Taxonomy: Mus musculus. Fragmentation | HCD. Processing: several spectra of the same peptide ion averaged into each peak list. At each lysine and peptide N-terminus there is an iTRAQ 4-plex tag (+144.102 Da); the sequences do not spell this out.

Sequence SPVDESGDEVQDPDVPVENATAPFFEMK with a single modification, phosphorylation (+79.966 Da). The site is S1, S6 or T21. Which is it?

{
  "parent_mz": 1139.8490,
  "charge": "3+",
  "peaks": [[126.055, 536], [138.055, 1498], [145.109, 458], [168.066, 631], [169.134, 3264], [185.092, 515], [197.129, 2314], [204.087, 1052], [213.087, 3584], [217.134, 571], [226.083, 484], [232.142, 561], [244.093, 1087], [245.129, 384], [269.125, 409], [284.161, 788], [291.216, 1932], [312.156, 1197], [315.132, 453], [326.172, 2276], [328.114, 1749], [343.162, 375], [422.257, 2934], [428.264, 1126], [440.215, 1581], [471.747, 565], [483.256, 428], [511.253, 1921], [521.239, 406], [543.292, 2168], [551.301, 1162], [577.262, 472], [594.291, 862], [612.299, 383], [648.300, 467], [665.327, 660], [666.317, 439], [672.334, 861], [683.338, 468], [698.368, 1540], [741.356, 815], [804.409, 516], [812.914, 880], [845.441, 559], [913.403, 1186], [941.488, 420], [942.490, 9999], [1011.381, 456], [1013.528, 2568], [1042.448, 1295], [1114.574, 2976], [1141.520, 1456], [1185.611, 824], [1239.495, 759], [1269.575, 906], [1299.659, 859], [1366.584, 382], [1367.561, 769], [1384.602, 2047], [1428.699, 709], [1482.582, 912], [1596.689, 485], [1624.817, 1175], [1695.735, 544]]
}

S6 is the modified position, so the peptide reads SPVDES[Phospho]GDEVQDPDVPVENATAPFFEMK. The observation of b3 at 428.264, b4 at 543.292 and b5 at 672.334 is consistent with S6 and inconsistent with S1. For y13++ at 812.914, y8 at 1114.574 and y13 at 1624.817, S6 gives a match and placement on T21 gives none.

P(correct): 99%
Annotated peaks: 145.109 [cleaved tag] | 169.134 [int. PV-CO] | 185.092 [int. DP-CO] | 197.129 [int. PV] | 213.087 [int. DP] | 217.134 [int. PF-CO] | 232.142 [b1] | 244.093 [int. QD] | 245.129 [int. PF] | 291.216 [y1] | 312.156 [int. PVD] | 315.132 [int. ENA] | 326.172 [int. PVE] | 328.114 [int. DPD] | 343.162 [int. VQD] | 422.257 [y2] | 428.264 [b3] | 440.215 [int. VQDP] | 471.747 [y6++] | 511.253 [int. PVENA] | 521.239 [int. PFFE] | 543.292 [b4] | 551.301 [y3] | 612.299 [int. PVENAT] | 672.334 [b5] | 698.368 [y4] | 741.356 [b6-H3PO4] | 812.914 [y13++] | 845.441 [y5] | 913.403 [b8-H3PO4] | 942.490 [y6] | 1011.381 [b8] | 1013.528 [y7] | 1042.448 [b9-H3PO4] | 1114.574 [y8] | 1141.520 [b10-H3PO4] | 1185.611 [y9] | 1239.495 [b10] | 1269.575 [b11-H3PO4] | 1299.659 [y10] | 1367.561 [b11] | 1384.602 [b12-H3PO4] | 1428.699 [y11] | 1482.582 [b12] | 1596.689 [b14-H3PO4] | 1624.817 [y13]